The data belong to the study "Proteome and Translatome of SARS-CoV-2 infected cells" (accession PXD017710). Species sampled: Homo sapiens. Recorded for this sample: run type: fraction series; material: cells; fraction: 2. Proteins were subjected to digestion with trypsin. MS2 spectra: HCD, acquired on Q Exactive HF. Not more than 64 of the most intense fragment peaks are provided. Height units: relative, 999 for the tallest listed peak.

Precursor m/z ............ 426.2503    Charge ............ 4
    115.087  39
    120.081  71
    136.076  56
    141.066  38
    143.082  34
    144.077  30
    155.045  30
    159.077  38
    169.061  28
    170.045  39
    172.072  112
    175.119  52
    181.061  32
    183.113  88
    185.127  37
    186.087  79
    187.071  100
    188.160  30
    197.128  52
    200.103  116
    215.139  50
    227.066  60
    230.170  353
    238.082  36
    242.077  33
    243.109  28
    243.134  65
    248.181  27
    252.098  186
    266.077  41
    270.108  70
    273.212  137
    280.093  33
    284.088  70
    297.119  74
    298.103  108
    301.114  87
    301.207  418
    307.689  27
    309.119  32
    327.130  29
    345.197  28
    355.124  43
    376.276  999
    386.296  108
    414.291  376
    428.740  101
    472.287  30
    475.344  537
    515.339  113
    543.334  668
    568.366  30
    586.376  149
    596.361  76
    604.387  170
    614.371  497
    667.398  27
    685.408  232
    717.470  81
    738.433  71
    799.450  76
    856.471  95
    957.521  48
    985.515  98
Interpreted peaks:
ion	m/z
AA-CO internal	115.087
AA internal	143.082
NG-CO internal	144.077
GE-CO internal	159.077
GE-H2O internal	169.061
NG internal	172.072
AN internal	186.087
GE internal	187.071
LE-CO internal	215.139
intact tag	230.170
ANG internal	243.109
LE internal	243.134
a1	273.212
NGE internal	301.114
b1	301.207
y1	376.276
a2	386.296
b2	414.291
y2	475.344
a3	515.339
b3	543.334
y3-H2O	586.376
b4-H2O	596.361
y3	604.387
b4	614.371
b5-H2O	667.398
b5	685.408
y4	717.470
b6	799.450
b7	856.471
a8	957.521
b8	985.515
Assignment: [TMT6plex]-ALEAANGELEVK[TMT6plex] 0.99
Mods: a TMT 6/10/11-plex tag on the N-terminus and a TMT 6/10/11-plex tag on K12
Formula: C69[13C]8H130N16[15N]2O24
Calculated mass: 1700.9714 Da
Precursor error: +0.4 ppm
Share of listed intensity explained: 77%
Cleavages seen: 11 of 11
Protein: Keratin, type I cytoskeletal 19 (KRT19, P08727)
Protein's organism: Homo sapiens
Residues the ladder does not order: none